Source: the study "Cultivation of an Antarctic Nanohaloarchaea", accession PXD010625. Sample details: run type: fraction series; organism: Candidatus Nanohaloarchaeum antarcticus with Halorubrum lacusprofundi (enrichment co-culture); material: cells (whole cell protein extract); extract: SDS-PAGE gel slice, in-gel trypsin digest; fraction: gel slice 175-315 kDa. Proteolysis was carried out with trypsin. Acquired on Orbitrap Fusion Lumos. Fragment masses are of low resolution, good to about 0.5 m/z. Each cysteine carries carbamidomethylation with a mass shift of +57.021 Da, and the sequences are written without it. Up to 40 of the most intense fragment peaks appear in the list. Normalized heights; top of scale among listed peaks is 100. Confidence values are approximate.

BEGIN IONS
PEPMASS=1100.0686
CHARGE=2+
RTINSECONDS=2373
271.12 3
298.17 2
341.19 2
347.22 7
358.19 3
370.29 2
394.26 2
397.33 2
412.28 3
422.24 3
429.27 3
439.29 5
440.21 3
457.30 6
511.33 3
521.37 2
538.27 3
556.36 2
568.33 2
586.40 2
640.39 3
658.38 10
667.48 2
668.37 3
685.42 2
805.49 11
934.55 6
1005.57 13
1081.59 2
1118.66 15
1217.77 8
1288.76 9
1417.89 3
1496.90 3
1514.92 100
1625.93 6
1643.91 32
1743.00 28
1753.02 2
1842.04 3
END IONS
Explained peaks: 347.22 (y3 +ATR) | 658.38 (y6 +PVD) | 805.49 (y7 +F) | 934.55 (y8 +E) | 1005.57 (y9 +A) | 1118.66 (y10 +L) | 1217.77 (y11 +V) | 1288.76 (y12 +A) | 1417.89 (y13 +E) | 1514.92 (y14 +P) | 1643.91 (y15 +E) | 1743.00 (y16 +V) | 1842.04 (y17 +V) | 358.19 (b4) | 457.30 (b5 +V) | 556.36 (b6 +V) | 685.42 (b7 +E) | 1081.59 (b11) | 640.39 (y6-H2O) | 1496.90 (y14-H2O) | 1625.93 (y15-H2O) | 341.19 (b4-NH3) | 439.29 (b5-H2O) | 538.27 (b6-H2O) | 667.48 (b7-H2O) | 668.37 (b7-NH3) | 429.27 (a5)
Leading candidate: SVGNVVEPEAVLAEFPVDATR
Probability correct: 99%
Molecular formula: C97H155N25O33; Theoretical neutral mass: 2198.1219 Da; Matched intensity: 91%; Cleavages seen: 13 of 20; Observed mass: 2198.123 Da; Order not shown by the fragments: S1-N4, P16-D18, A19-R21